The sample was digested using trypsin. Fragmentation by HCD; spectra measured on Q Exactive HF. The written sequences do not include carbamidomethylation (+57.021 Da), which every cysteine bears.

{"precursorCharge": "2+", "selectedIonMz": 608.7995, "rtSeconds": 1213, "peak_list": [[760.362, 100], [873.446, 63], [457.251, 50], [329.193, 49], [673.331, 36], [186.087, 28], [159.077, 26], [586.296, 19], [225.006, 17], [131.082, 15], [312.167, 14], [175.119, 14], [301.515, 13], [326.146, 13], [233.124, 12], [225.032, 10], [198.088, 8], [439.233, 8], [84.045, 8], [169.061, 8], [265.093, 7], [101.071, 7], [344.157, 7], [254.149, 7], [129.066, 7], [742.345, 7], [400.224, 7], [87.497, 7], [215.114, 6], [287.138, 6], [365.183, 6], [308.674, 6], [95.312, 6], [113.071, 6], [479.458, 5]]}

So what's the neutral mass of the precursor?
The calculation (m/z − 1.00728) × 2 returns 1215.584 Da.

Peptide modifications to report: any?
The answer is no.

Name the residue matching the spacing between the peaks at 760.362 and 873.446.
Delta = 113.084; match: leucine or isoleucine (L/I) (residue mass 113.084).

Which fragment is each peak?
{"760.362": "y(8)", "873.446": "y(9)", "457.251": "y(5)", "329.193": "y(3)", "673.331": "y(7)", "186.087": "internal-GQ", "159.077": "b(2)", "586.296": "y(6)", "131.082": "a(2)", "312.167": "y(3)-NH3", "175.119": "y(1)", "326.146": "b(4)-H2O", "198.088": "b(3)-H2O", "439.233": "b(5)-H2O", "84.045": "imm E-H2O", "101.071": "imm Q", "344.157": "b(4)", "129.066": "internal-GA", "742.345": "b(8)-H2O", "215.114": "y(2)-NH3", "287.138": "internal-TGQ"}

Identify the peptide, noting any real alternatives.
GTGQLSSEGAPGR (confidence 0.99)

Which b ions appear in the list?
b2 and b4.

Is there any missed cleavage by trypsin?
The peptide contains none.